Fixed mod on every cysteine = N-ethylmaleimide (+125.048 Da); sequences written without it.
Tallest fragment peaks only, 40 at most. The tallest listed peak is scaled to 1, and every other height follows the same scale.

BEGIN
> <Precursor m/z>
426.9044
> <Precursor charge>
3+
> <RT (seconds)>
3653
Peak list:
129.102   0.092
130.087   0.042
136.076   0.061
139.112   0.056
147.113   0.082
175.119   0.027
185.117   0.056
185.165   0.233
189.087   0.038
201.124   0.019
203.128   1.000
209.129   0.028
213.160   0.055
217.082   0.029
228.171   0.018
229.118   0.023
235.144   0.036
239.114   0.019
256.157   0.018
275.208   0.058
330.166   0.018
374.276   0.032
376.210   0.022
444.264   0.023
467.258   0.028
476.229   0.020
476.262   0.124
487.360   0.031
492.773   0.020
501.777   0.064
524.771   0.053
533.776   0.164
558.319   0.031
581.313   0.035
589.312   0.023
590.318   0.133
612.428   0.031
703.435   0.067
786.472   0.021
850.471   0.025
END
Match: VLDTM(+15.99)SEIVKK (near certain, 99%)
PTMs: oxidation on M5 | Share of listed intensity explained: 48% | Backbone bonds with an ion: 9 of 10 | Taxon: Drosophila melanogaster | Stretches of unproven order: S6-E7
What each peak is:
185.165 → a2
533.776 → y9++
590.318 → y10++
476.262 → y8++
129.102 → y1-H2O
147.113 → y1
703.435 → y6
501.777 → y9-CH4SO++
275.208 → y2
213.160 → b2
524.771 → y9-H2O++
130.087 → y1-NH3
581.313 → y10-H2O++
374.276 → y3
558.319 → y10-CH4SO++
487.360 → y4
467.258 → y8-H2O++
850.471 → y7
444.264 → y8-CH4SO++
786.472 → y7-CH4SO
330.166 → internal-LDT

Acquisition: organism=Drosophila melanogaster. Experimental condition: strain: S2R+; material: cells; genotype: control knockdown (lacZ dsRNA). The peptides result from digestion with trypsin. The peptide ions were fragmented by HCD; the mass spectrometer was Q Exactive Plus.